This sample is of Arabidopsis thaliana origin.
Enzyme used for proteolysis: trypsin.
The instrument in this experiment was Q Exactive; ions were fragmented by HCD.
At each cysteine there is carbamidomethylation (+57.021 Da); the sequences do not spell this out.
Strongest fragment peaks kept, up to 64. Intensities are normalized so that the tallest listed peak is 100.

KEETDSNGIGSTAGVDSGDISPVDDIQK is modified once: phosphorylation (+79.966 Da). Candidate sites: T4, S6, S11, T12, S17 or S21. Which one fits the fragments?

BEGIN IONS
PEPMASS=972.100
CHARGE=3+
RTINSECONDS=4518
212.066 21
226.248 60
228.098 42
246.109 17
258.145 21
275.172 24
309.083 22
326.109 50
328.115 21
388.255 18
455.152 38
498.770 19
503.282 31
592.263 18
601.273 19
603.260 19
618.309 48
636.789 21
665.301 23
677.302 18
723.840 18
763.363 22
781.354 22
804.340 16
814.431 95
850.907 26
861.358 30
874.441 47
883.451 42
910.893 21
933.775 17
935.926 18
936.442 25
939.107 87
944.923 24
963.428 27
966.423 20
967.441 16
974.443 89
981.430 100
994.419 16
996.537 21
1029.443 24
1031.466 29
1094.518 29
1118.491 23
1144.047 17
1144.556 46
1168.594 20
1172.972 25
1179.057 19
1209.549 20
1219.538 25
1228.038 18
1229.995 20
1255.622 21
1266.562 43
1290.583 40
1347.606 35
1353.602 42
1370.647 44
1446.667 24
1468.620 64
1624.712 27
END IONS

S21 is the site: KEETDSNGIGSTAGVDSGDIS[Phospho]PVDDIQK. Fits S21, not S17: y8 at 981.430, y9 at 1094.518 and y11 at 1266.562. Judged by y8 at 981.430, y11 at 1266.562 and y13 at 1468.620, the fit is to S21 and not to T12. Putting the modification on S21 matches y8 at 981.430, y11 at 1266.562 and y13 at 1468.620; putting it on S11 does not.

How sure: 99%
Explained peaks:
m/z 228.098: internal GST-H2O
m/z 246.109: internal GST
m/z 258.145: b2
m/z 275.172: y2
m/z 388.255: y3
m/z 498.770: y9-H3PO4^2
m/z 503.282: y4
m/z 603.260: b5
m/z 618.309: y5
m/z 636.789: b13-H2O^2
m/z 665.301: b14-H2O^2
m/z 677.302: y12^2
m/z 723.840: b15^2
m/z 781.354: b16^2
m/z 804.340: b7
m/z 814.431: y7
m/z 861.358: b8
m/z 883.451: y8-H3PO4
m/z 910.893: b19^2
m/z 963.428: y8-H2O
m/z 966.423: prec-NH3^3
m/z 967.441: b20^2
m/z 974.443: b9
m/z 981.430: y8
m/z 996.537: y9-H3PO4
m/z 1031.466: b10
m/z 1094.518: y9
m/z 1118.491: b11
m/z 1168.594: y11-H3PO4
m/z 1209.549: y10
m/z 1219.538: b12
m/z 1255.622: y12-H3PO4
m/z 1266.562: y11
m/z 1290.583: b13
m/z 1347.606: b14
m/z 1353.602: y12
m/z 1370.647: y13-H3PO4
m/z 1446.667: b15
m/z 1468.620: y13
m/z 1624.712: y15